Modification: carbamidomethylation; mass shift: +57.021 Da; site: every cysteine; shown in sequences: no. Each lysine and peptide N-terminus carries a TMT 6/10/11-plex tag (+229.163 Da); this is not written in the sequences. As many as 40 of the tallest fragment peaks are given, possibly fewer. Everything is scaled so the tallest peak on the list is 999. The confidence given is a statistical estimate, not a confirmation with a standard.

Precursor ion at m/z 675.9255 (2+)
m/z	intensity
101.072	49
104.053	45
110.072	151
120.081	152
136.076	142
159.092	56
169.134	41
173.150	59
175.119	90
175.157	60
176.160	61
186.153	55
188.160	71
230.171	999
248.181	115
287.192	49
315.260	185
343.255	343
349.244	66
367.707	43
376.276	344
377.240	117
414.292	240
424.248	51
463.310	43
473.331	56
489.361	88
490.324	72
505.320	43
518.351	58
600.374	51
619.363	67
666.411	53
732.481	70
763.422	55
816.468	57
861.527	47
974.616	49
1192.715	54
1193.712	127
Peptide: FIESGVLK (99%)
Modified residues: only the fixed ones; Calculated mass: 1349.8324 Da; Precursor error: +3.0 ppm; Cleavages seen: 6 of 7; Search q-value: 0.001; Source protein: NAD(P)(+)--arginine ADP-ribosyltransferase (A0A669DV39); Protein positions: 52-59; Species: Oreochromis niloticus; Observed mass: 1349.836 Da; Order not shown by the fragments: S4-G5
Assigned peaks: 120.081 -> Imm-F, 230.171 -> whole tag, 349.244 -> a1, 376.276 -> y1, 377.240 -> b1, 489.361 -> y2, 490.324 -> b2, 619.363 -> b3, 732.481 -> y5, 763.422 -> b5, 861.527 -> y6, 974.616 -> y7

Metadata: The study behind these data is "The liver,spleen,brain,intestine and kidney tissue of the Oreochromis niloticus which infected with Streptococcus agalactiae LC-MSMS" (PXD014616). Sample organism: Oreochromis niloticus niloticus. Sample conditions: fraction: 5. The proteins were cleaved with trypsin. Mass spectrometer Q Exactive, fragmentation HCD.